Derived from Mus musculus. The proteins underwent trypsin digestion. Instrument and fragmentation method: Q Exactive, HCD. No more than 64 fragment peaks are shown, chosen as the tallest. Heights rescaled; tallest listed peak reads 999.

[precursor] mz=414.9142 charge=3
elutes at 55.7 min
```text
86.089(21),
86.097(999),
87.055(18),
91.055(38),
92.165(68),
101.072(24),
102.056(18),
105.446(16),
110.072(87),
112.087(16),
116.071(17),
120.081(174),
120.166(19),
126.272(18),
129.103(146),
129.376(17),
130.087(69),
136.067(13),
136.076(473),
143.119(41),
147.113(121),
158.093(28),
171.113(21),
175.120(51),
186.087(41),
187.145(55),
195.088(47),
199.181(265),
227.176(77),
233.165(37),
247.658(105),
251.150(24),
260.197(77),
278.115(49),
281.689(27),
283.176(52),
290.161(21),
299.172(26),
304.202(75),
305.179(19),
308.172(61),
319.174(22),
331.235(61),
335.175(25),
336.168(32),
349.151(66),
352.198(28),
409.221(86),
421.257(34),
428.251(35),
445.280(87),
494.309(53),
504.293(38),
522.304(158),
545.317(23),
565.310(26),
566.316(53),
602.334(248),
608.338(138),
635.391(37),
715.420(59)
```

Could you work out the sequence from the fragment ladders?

The 3+ precursor at m/z 414.9142 corresponds to a neutral mass of 1241.721 Da.

Starting from water plus a proton (19.018), the y series reads from the C-terminus:
y1 147.113: +128.095 = K
y2 260.197: +113.084 = L/I
y3 331.235: +71.038 = A
y4 445.280: +114.045 = N
y5 608.338: +163.058 = Y
Mass difference, last y ion to MH+: 634.39 = residues not identified by this step

b ladder (N-terminus first), start = proton (1.007):
b? 352.198: +351.191 = residues not identified by this step
b? 409.221: +57.023 = G
b? 522.304: +113.083 = L/I
b? 635.391: +113.087 = L/I

These singly charged ions give only part of the sequence: (351.191 Da)GLLYNALK. Mass does not tell L from I, so L stands for either.

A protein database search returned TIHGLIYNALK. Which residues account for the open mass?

TIH weighs 351.191, for the gap of 351.191.
The whole peptide comes to 1241.713 Da, against 1241.721 measured.

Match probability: 0.99
Peak identities: 86.097 [imm(L/I)], 87.055 [imm(N)], 110.072 [imm(H)], 129.103 [y1-H2O], 130.087 [y1-NH3], 136.076 [imm(Y)], 143.119 [int(GL-CO)], 147.113 [y1], 158.093 [int(NA-CO)], 171.113 [int(GL)], 186.087 [int(NA)], 187.145 [a2], 195.088 [int(HG)], 199.181 [int(LI-CO)], 227.176 [int(LI)], 251.150 [int(IH)], 260.197 [y2], 278.115 [int(YN)], 299.172 [int(NAL)], 308.172 [int(IHG)], 331.235 [y3], 349.151 [int(YNA)], 352.198 [b3], 409.221 [b4], 421.257 [int(IHGL)], 428.251 [y4-NH3], 445.280 [y4], 494.309 [a5], 504.293 [b5-H2O], 522.304 [b5], 608.338 [y5], 635.391 [b6]